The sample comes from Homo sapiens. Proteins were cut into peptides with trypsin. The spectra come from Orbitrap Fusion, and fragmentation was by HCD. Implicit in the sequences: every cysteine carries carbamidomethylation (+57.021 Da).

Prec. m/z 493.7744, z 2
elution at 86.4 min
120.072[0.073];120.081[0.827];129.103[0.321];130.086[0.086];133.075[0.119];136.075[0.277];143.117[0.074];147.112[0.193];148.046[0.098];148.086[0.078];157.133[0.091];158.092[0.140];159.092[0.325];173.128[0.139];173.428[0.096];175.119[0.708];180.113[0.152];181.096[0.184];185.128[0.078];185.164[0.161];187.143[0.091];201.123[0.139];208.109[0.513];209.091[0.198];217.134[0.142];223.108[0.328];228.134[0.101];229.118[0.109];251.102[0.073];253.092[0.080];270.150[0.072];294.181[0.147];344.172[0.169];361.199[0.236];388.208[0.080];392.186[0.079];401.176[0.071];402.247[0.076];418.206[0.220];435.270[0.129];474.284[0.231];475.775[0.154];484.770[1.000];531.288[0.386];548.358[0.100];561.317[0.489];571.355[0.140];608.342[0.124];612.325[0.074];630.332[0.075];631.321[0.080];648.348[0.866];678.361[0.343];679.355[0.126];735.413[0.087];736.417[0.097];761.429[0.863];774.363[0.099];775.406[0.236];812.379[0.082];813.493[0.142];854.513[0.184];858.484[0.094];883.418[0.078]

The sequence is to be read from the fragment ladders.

In neutral form, the 2+ precursor at m/z 493.7744 has a mass of 985.534 Da.

y-ion series, C-terminus onward, starting at 19.018 (water plus a proton):
y1 175.119: +156.101 = R
y2 361.199: +186.080 = W
y3 474.284: +113.085 = L/I
y4 561.317: +87.033 = S
y5 648.348: +87.031 = S
y6 761.429: +113.081 = L/I
y7 858.484: +97.055 = P
Beyond the last y ion, up to the whole peptide (MH+): 128.06 = Q

The match is QPLSSLWR (calculated mass 985.535 Da). Telling L from I takes more than these masses.

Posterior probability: 0.99
Assignments: precursor-H2O++ 484.770; y5 648.348; y6 761.429; y1 175.119; b2-H2O 208.109; y4 561.317; Imm-W 159.092; y2 361.199; y3 474.284; b2-NH3 209.091; y2-NH3 344.172; y1-NH3 158.092; internal LS-CO 173.128; internal LS 201.123; b6-H2O 608.342; y7 858.484; y5-NH3 631.321; y5-H2O 630.332